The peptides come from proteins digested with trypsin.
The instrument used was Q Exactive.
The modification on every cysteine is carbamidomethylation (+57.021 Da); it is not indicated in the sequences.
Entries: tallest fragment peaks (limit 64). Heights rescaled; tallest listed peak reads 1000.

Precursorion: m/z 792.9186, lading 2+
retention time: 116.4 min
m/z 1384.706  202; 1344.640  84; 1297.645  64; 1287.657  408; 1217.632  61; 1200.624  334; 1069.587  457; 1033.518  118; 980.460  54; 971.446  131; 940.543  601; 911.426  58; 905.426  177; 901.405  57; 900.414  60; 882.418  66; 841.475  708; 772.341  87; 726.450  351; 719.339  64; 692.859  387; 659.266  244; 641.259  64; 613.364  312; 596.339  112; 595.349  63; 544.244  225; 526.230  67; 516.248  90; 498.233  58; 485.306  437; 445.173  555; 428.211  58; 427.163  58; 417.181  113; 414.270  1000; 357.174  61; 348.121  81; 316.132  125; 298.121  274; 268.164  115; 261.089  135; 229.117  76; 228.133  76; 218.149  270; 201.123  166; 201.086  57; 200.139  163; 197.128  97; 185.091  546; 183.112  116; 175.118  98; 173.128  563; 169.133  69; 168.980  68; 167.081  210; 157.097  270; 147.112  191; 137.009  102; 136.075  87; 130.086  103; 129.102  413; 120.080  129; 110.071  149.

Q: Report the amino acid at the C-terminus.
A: K = lysine.

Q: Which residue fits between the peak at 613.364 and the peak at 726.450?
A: For a gap of 113.086, the match is leucine or isoleucine (L/I), with residue mass 113.084.

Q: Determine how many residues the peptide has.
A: Number of residues: 15.

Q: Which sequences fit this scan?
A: SLPSMEVDIQAPVAK
Confidence: 99%

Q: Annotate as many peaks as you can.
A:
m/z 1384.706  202 y13; 1344.640  84 n/a; 1297.645  64 n/a; 1287.657  408 y12; 1217.632  61 n/a; 1200.624  334 y11; 1069.587  457 y10; 1033.518  118 n/a; 980.460  54 n/a; 971.446  131 n/a; 940.543  601 y9; 911.426  58 n/a; 905.426  177 n/a; 901.405  57 n/a; 900.414  60 n/a; 882.418  66 n/a; 841.475  708 y8; 772.341  87 n/a; 726.450  351 y7; 719.339  64 n/a; 692.859  387 y13++; 659.266  244 internal-PSMEVD; 641.259  64 n/a; 613.364  312 y6; 596.339  112 y6-NH3; 595.349  63 n/a; 544.244  225 internal-PSMEV; 526.230  67 n/a; 516.248  90 b5; 498.233  58 b5-H2O; 485.306  437 y5; 445.173  555 internal-PSME; 428.211  58 internal-DIQA; 427.163  58 n/a; 417.181  113 n/a; 414.270  1000 y4; 357.174  61 internal-DIQ; 348.121  81 internal-SME; 316.132  125 internal-PSM; 298.121  274 internal-PSM-H2O; 268.164  115 internal-APV; 261.089  135 internal-ME; 229.117  76 internal-EV; 228.133  76 n/a; 218.149  270 y2; 201.123  166 b2; 201.086  57 n/a; 200.139  163 y2-H2O; 197.128  97 internal-PV; 185.091  546 internal-PS; 183.112  116 b2-H2O; 175.118  98 n/a; 173.128  563 a2; 169.133  69 internal-PV-CO; 168.980  68 n/a; 167.081  210 internal-PS-H2O; 157.097  270 internal-PS-CO; 147.112  191 y1; 137.009  102 n/a; 136.075  87 n/a; 130.086  103 y1-NH3; 129.102  413 y1-H2O; 120.080  129 n/a; 110.071  149 n/a.

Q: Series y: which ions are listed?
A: y1, y2, y4, y5, y6, y7, y8, y9, y10, y11, y12 and y13.